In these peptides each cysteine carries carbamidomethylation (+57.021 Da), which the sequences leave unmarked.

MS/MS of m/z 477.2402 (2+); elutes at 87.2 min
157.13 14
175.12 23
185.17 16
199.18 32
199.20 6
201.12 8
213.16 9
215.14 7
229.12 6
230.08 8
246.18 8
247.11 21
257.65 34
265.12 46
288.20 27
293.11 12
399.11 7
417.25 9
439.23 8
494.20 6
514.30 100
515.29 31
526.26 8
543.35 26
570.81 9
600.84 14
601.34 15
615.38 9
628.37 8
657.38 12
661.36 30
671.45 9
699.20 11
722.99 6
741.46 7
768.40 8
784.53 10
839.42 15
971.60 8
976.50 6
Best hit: EYFPELR, probability 0.99
PTMs: none | Theoretical neutral mass: 952.4654 Da | Mass error: +0.4 ppm | Cleavages seen: 5 of 6 | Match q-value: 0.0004 | From protein: Probable nicotinate-nucleotide adenylyltransferase (nadD, O66452) | Protein's organism: Aquifex aeolicus | Residues whose order the peaks leave open: E1-Y2
Peak identities:
157.13 14 ?
175.12 23 y1
185.17 16 ?
199.18 32 ?
199.20 6 ?
201.12 8 ?
213.16 9 ?
215.14 7 ?
229.12 6 ?
230.08 8 ?
246.18 8 ?
247.11 21 ?
257.65 34 y4++
265.12 46 a2
288.20 27 y2
293.11 12 b2
399.11 7 ?
417.25 9 y3
439.23 8 ?
494.20 6 ?
514.30 100 y4
515.29 31 ?
526.26 8 ?
543.35 26 ?
570.81 9 ?
600.84 14 ?
601.34 15 ?
615.38 9 ?
628.37 8 ?
657.38 12 ?
661.36 30 y5
671.45 9 ?
699.20 11 ?
722.99 6 ?
741.46 7 ?
768.40 8 ?
784.53 10 ?
839.42 15 ?
971.60 8 ?
976.50 6 ?

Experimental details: Species: Aquifex aeolicus. The sample: strain: VF5; material: cells; medium: SME mineral medium with H2/CO2 and thiosulfate; time: late exponential phase; extract: soluble fraction. The peptides come from proteins digested with trypsin. Instrument = Q Exactive; fragmentation = HCD.